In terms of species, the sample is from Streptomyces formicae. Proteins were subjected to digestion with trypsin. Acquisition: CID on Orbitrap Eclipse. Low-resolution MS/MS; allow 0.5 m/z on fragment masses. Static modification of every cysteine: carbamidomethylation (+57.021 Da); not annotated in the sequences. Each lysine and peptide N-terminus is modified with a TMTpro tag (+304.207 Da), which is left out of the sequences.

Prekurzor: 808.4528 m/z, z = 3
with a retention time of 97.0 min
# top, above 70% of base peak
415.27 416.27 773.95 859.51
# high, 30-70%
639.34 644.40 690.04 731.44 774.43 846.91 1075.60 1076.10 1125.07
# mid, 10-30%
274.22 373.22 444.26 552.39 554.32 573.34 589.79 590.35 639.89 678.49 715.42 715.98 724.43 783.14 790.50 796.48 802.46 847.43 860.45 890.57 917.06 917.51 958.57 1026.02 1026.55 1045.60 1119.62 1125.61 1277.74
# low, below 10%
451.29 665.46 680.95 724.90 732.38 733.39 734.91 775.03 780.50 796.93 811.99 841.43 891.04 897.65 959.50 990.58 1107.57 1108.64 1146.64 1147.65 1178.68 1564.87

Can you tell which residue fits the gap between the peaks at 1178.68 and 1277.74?
With a residue mass of 99.07, valine (V) matches the gap of 99.06.

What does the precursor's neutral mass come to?
Subtract 1.00728 from the m/z and multiply the result by 3: 2422.337 Da.

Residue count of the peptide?
Number of residues: 22.

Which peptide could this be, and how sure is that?
1. LIDFGSGIAVTSVGASAEAVVR | high, 99%

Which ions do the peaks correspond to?
y2 = 274.22, y3 = 373.22, y4 = 444.26, y5 = 573.34, y6 = 644.40, y7 = 731.44, y8 = 802.46, y9 = 859.51, y10 = 958.57, y11 = 1045.60, y12 = 1146.64, y15++ = 715.42, b8 = 1107.57, b8++ = 554.32, b9 = 1178.68, b10 = 1277.74, b11++ = 690.04, b12++ = 733.39, b13 = 1564.87, b13++ = 783.14, b15++ = 846.91, b16++ = 890.57, b18++ = 990.58, b19++ = 1026.02, b20++ = 1075.60, b21++ = 1125.07, y9-H2O = 841.43, y16-H2O++ = 734.91, b11-H2O++ = 680.95, b12-H2O++ = 724.43, b13-H2O++ = 773.95, b17-H2O++ = 917.06, y7 M+1 = 732.38, y9 M+1 = 860.45, y10 M+1 = 959.50, b8 M+1 = 1108.64, y12 M+1 = 1147.65

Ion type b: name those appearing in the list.
b8, b9, b10, b11, b12, b13, b15, b16, b18, b19, b20 and b21.

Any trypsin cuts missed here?
It has none.

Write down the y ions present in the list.
y2, y3, y4, y5, y6, y7, y8, y9, y10, y11, y12 and y15.

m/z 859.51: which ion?
m/z 859.51 is labelled y9, which refers to the last 9 residues (GASAEAVVR), charge 1+.